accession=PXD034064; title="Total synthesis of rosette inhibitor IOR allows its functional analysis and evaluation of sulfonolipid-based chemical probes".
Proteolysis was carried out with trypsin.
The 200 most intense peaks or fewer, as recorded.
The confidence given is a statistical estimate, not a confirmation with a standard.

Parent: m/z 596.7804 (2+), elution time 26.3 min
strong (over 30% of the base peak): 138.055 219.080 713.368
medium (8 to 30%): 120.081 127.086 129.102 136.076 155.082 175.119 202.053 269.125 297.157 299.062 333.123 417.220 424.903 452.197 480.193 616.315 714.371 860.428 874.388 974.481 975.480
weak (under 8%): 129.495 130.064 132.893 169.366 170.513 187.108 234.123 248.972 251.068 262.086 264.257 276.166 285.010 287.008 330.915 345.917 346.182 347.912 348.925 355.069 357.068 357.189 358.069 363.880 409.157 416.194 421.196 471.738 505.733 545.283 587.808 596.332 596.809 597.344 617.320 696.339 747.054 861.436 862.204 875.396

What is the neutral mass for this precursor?
The value is 1191.546 Da, the product of (m/z − 1.00728) and 2.

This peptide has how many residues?
The peptide is 11 residues long.

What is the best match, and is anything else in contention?
1) AM[Oxidation]NFPAQAGNR [0.99]

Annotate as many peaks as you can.
F immonium at 120.081, b2-CH4SO at 155.082, y1 at 175.119, b2 at 219.080, int. M[Oxidation]N at 262.086, b3-CH4SO at 269.125, int. PAQ at 297.157, b3 at 333.123, y3 at 346.182, y7²⁺ at 357.189, int. M[Oxidation]NF at 409.157, b4-CH4SO at 416.194, y4 at 417.220, a4 at 452.197, b4 at 480.193, y5 at 545.283, y6 at 616.315, y6 M+1 at 617.320, y7-NH3 at 696.339, y7 at 713.368, y7 M+1 at 714.371, y8 at 860.428, y8 M+1 at 861.436, y9 at 974.481, y9 M+1 at 975.480

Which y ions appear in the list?
y1, y3, y4, y5, y6, y7, y8 and y9.